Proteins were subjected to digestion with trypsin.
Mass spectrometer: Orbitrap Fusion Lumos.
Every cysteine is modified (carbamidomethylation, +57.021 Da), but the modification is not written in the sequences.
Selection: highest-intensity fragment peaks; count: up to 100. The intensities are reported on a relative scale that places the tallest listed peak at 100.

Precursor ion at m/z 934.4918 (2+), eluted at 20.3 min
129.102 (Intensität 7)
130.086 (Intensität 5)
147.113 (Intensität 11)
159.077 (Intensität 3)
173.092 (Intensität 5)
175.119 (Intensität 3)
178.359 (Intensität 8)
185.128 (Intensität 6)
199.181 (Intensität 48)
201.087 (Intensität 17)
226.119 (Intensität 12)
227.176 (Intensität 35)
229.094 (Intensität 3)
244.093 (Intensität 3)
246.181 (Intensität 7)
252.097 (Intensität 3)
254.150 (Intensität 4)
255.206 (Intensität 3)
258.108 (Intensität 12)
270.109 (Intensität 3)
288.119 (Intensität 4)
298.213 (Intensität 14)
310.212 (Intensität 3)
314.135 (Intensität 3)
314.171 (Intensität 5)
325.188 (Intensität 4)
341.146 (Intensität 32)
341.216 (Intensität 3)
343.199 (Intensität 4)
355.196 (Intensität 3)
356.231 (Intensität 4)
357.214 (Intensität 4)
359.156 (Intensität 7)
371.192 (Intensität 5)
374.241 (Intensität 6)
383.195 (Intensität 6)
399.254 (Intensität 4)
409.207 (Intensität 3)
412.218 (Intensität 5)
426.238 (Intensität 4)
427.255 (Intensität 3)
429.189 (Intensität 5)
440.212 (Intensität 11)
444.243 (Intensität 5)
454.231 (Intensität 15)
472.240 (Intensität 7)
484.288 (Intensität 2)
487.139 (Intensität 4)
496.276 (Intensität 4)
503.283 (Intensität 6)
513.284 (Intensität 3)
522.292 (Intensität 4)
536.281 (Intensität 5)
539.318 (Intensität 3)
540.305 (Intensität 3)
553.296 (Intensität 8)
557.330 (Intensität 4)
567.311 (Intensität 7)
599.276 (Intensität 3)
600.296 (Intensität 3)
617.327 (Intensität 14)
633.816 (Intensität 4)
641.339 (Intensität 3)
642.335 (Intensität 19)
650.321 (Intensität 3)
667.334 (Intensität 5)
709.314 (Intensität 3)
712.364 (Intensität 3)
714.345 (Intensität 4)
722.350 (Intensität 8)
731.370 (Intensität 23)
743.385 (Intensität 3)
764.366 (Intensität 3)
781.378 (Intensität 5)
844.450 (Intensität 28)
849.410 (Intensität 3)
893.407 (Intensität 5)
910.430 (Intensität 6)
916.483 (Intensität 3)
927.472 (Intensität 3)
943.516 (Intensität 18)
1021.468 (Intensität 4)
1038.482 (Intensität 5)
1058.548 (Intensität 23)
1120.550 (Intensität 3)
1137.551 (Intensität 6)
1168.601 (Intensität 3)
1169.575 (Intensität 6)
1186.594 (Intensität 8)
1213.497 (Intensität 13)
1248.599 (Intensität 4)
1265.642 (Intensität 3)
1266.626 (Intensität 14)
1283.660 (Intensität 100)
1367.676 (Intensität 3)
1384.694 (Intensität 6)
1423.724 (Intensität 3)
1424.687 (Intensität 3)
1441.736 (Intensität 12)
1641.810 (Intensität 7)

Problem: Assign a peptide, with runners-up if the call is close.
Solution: LIAEGTPQDVLNNEQVK
ID confidence: confident, 99%

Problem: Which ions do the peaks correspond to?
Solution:
1283.660,y11
199.181,a2
227.176,b2
341.146,int(PQD)
844.450,y7
731.370,y6
1058.548,y9
642.335,y11++
943.516,y8
201.087,int(AE)
298.213,b3
1266.626,y11-NH3
617.327,y5
1441.736,y13
258.108,int(EQ)
226.119,int(PQ)
147.113,y1
440.212,int(PQDV)
553.296,int(PQDVL)
246.181,y2
359.156,int(AEGT)
129.102,y1-H2O
567.311,b6-H2O
1641.810,y15
503.283,y4
374.241,y3
1384.694,y12
185.128,int(IA)
1169.575,y10-NH3
371.192,int(IAEG)
314.171,int(IAE)
173.092,int(AE-CO)
130.086,y1-NH3
356.231,y3-H2O
633.816,y11-NH3++
714.345,y6-NH3
288.119,int(EGT)
357.214,y3-NH3
600.296,y5-NH3
1265.642,y11-H2O
270.109,int(EGT-H2O)
712.364,y13-H2O++
427.255,b4
229.094,int(NN)
1168.601,y10-H2O
1423.724,y13-H2O
159.077,int(GT)
244.093,int(QD)
1367.676,y12-NH3

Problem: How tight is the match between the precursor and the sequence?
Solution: Calculated m/z: 934.4916; error: +0.2 ppm.

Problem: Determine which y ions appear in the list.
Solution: y1, y2, y3, y4, y5, y6, y7, y8, y9, y11, y12, y13 and y15.